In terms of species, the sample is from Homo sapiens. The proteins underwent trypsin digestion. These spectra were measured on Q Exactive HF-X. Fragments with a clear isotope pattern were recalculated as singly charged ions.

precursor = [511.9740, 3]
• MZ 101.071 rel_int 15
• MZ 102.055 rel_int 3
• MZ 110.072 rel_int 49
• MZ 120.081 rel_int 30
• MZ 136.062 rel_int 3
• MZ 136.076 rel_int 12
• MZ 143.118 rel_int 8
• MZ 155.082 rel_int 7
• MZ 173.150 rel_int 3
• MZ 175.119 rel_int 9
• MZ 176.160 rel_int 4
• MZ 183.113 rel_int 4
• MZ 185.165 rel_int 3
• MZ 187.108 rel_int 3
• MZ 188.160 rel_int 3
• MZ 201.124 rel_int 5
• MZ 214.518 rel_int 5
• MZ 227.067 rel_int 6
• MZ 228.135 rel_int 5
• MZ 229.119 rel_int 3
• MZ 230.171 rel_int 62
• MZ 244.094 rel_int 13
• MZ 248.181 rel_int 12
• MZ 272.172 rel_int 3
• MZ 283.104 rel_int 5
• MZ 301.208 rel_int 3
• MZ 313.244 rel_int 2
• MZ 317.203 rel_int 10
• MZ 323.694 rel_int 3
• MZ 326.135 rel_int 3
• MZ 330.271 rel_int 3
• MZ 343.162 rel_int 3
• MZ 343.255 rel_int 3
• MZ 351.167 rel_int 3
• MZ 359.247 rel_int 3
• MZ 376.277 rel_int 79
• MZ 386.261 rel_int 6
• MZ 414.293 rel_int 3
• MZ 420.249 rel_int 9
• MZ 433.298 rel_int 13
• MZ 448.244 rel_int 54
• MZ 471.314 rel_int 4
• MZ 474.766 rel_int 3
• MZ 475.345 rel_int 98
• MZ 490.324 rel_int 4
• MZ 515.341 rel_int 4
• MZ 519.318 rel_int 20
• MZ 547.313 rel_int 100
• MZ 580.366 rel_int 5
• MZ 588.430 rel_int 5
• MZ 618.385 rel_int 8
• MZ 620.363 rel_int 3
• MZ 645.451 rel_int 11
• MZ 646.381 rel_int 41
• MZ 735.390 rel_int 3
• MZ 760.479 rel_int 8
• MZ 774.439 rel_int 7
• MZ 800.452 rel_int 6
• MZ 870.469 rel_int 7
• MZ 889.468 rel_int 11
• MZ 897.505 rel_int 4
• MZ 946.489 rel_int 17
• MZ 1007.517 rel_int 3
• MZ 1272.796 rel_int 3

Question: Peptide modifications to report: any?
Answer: Yes, as follows: a TMT 6/10/11-plex tag on the N-terminus and a TMT 6/10/11-plex tag on K10.

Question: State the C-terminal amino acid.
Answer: Lysine [K].

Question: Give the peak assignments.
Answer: 547.313 b3 | 475.345 y2 | 376.277 y1 | 230.171 intact tag | 448.244 b2 | 646.381 b4 | 519.318 a3 | 946.489 b7 | 101.071 Imm-Q | 244.094 internal-QD | 645.451 y4 | 889.468 b6 | 317.203 b1 | 420.249 a2 | 760.479 y5 | 618.385 a4 | 774.439 b5 | 588.430 y3 | 228.135 internal-VQ | 343.162 internal-VQD | 359.247 y1-NH3

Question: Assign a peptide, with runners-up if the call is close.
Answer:
1. [+229.1629]-SMVVQDGIVK[+229.1629]: near certain, 99%